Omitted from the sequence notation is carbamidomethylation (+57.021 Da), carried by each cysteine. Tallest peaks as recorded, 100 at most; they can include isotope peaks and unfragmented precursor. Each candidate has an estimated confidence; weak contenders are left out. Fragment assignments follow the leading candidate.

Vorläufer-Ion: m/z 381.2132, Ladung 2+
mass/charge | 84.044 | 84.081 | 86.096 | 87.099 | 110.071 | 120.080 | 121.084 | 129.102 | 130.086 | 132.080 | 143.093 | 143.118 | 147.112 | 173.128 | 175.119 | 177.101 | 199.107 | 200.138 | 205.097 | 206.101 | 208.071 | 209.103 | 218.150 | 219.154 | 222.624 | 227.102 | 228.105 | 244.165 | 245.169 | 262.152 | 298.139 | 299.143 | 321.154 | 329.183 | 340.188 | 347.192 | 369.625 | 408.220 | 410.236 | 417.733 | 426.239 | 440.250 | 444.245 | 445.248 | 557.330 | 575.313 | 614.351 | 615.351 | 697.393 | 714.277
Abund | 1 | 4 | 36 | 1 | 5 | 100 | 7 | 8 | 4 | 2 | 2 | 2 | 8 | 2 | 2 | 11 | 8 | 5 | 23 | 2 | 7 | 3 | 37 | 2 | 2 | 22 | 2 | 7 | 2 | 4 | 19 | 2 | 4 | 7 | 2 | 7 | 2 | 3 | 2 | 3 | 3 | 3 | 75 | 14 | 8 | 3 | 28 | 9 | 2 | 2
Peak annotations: 147.112 [y1]; 218.150 [y2]; 347.192 [y3]; 444.245 [y4]; 222.624 [y4(2+)]; 557.330 [y5]; 614.351 [y6]; 205.097 [b2]; 129.102 [y1-18]; 130.086 [y1-17]; 200.138 [y2-18]; 329.183 [y3-18]; 426.239 [y4-18]; 177.101 [a2]; 199.107 [internal-PE-28]; 227.102 [internal-PE]; 298.139 [internal-PEA]; 340.188 [internal-LPE]; 84.044 [imm. E-18]; 84.081 [imm. K-17]; 86.096 [imm. L/I]; 120.080 [imm. F]; 87.099 [imm. L/I 13C]; 121.084 [imm. F 13C]; 206.101 [b2 13C]; 219.154 [y2 13C]; 228.105 [internal-PE 13C]; 299.143 [internal-PEA 13C]; 445.248 [y4 13C]; 615.351 [y6 13C]
First choice: FGLPEAK (0.99)
Molecular formula: C36H56N8O10
Monoisotopic mass: 760.4119 Da
Share of listed intensity explained: 88%
Protein: Carnitinyl-CoA dehydratase (caiD, A0A0D8FTJ5)
Organism: Ferrimicrobium acidiphilum

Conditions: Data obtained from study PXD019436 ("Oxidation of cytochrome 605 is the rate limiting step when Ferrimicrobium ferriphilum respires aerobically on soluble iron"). Sample species: Ferrimicrobium acidiphilum DSM 19497. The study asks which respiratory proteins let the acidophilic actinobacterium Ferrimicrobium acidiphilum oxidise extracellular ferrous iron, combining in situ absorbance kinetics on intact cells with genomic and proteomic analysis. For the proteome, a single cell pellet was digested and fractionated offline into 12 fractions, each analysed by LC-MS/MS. Sample details: strain: DSM 19497; material: cells. Protease for the digest: trypsin. Fragmentation was carried out by HCD, with Orbitrap Fusion as the instrument.